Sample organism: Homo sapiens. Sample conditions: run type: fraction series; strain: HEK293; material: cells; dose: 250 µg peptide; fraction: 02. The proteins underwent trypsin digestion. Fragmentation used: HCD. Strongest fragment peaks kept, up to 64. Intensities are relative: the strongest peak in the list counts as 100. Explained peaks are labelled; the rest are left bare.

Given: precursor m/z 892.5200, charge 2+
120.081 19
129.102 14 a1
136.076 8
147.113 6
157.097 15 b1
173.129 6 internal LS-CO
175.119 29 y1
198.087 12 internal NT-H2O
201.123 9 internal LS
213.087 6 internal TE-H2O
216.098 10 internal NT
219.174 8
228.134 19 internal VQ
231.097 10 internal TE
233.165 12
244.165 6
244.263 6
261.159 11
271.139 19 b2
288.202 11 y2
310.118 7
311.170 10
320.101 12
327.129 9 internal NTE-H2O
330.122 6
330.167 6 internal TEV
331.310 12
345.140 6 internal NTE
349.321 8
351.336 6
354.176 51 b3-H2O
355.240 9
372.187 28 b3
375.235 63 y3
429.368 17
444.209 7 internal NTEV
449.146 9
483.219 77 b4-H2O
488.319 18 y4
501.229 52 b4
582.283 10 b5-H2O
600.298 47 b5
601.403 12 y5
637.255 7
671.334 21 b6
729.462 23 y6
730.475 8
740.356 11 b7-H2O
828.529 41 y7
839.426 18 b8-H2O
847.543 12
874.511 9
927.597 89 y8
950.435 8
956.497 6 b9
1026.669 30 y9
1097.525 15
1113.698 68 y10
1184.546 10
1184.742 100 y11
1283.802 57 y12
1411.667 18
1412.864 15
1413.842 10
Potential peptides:
1. [Carbamyl]-LNTEVASVVVQLLSIR	good, 90%
Calculated mass: 1783.0203 Da
Precursor error: +2.9 ppm
Matched intensity: 78%
Bond coverage: 15 of 15
Species: Homo sapiens
Stretches of unproven order: none